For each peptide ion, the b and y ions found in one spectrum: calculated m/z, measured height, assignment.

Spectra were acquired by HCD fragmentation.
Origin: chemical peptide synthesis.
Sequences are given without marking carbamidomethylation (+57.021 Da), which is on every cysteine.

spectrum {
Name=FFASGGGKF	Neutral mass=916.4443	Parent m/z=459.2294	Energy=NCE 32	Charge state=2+
n|M/Z|Relative %|label
1|166.086|4|y1
2|294.181|18|y2
3|295.144|42|b2
4|351.203|10|y3
5|366.181|4|b3
6|408.224|11|y4
7|465.246|24|y5
8|552.278|49|y6
9|623.315|100|y7
10|752.373|3|b8
11|770.383|22|y8
}

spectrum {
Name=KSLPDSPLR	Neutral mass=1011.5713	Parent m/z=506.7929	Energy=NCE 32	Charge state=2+
n|M/Z|Relative %|label
1|175.119|6|y1
2|216.134|6|b2
3|329.218|11|b3
4|342.687|12|y6^2
5|385.256|3|y3
6|399.229|6|y7^2
7|472.288|39|y4
8|541.298|3|b5
9|587.315|7|y5
10|684.367|100|y6
11|797.452|23|y7
12|884.484|50|y8
}

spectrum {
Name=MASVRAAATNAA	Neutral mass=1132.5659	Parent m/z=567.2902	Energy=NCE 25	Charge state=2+
n|M/Z|Relative %|label
1|161.092|17|y2
2|275.135|7|y3
3|290.117|5|b3
4|344.184|3|b7^2
5|376.183|4|y4
6|379.703|7|b8^2
7|389.185|2|b4
8|430.226|11|b9^2
9|447.220|3|y5
10|487.248|100|b10^2
11|522.766|59|b11^2
12|545.286|5|b5
13|616.324|7|b6
14|687.361|23|b7
15|745.395|3|y8
16|758.398|21|b8
17|859.445|20|b9
18|973.488|25|b10
}

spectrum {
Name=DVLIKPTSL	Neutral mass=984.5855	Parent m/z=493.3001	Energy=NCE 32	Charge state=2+
n|M/Z|Relative %|label
1|132.102|25|y1
2|215.103|63|b2
3|219.134|12|y2
4|320.182|3|y3
5|328.187|18|b3
6|417.234|100|y4
7|441.271|5|b4
8|545.329|68|y5
9|658.413|35|y6
10|771.497|35|y7
}

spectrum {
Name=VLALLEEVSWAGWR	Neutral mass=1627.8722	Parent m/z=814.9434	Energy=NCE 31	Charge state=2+
n|M/Z|Relative %|label
1|175.119|10|y1
2|213.160|50|b2
3|284.197|69|b3
4|397.281|32|b4
5|418.220|18|y3
6|489.257|17|y4
7|510.365|5|b5
8|675.336|25|y5
9|762.368|58|y6
10|768.450|4|b7
11|861.437|34|y7
12|990.479|51|y8
13|1119.522|100|y9
14|1232.606|76|y10
15|1345.690|22|y11
16|1416.727|22|y12
}

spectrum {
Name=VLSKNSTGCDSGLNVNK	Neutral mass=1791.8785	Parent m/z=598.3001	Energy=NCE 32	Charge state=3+
n|M/Z|Relative %|label
1|147.113|10|y1
2|213.160|34|b2
3|261.156|30|y2
4|300.192|2|b3
5|360.224|9|y3
6|474.267|21|y4
7|503.735|2|y9^2
8|542.330|2|b5
9|587.351|9|y5
10|644.373|28|y6
11|683.307|1|y13^2
12|730.409|1|b7
13|731.405|35|y7
14|747.354|12|y14^2
15|790.870|100|y15^2
16|846.432|29|y8
17|847.412|44|y16^2
18|1006.462|7|y9
19|1063.484|15|y10
20|1164.531|6|y11
21|1251.563|7|y12
22|1365.606|8|y13
}

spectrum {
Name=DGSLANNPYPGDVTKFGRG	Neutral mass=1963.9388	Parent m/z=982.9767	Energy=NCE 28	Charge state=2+
n|M/Z|Relative %|label
1|260.088|18|b3
2|289.162|18|y3
3|373.172|9|b4
4|436.230|24|y4
5|444.209|12|b5
6|517.275|9|y10^2
7|558.252|9|b6
8|564.325|9|y5
9|647.333|12|y12^2
10|665.373|12|y6
11|672.295|21|b7
12|704.354|9|y13^2
13|761.376|12|y14^2
14|764.441|24|y7
15|769.348|3|b8
16|796.894|21|y15^2
17|853.436|9|y16^2
18|879.468|6|y8
19|896.952|3|y17^2
20|925.463|30|y18^2
21|932.411|9|b9
22|936.490|9|y9
23|945.461|9|b18^2
24|1033.542|100|y10
25|1196.606|12|y11
26|1293.659|82|y12
27|1407.702|9|y13
28|1521.745|6|y14
}

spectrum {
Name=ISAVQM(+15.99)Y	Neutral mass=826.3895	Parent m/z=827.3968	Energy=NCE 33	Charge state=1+
n|M/Z|Relative %|label
1|182.081|26|y1
2|201.123|14|b2
3|272.160|67|b3
4|329.117|100|y2
5|371.229|38|b4
6|457.175|49|y3
7|499.287|17|b5
8|556.244|12|y4
9|627.281|6|y5
10|646.323|9|b6
}

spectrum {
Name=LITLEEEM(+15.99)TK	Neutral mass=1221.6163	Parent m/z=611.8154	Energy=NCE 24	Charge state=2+
n|M/Z|Relative %|label
1|147.113|1|y1
2|227.175|44|b2
3|248.160|2|y2
4|328.223|17|b3
5|395.196|3|y3
6|441.307|2|b4
7|448.207|1|y7^2
8|498.731|20|y8^2
9|524.238|5|y4
10|555.273|4|y9^2
11|570.350|2|b5
12|653.281|14|y5
13|782.324|35|y6
14|895.408|20|y7
15|996.455|100|y8
16|1109.539|3|y9
}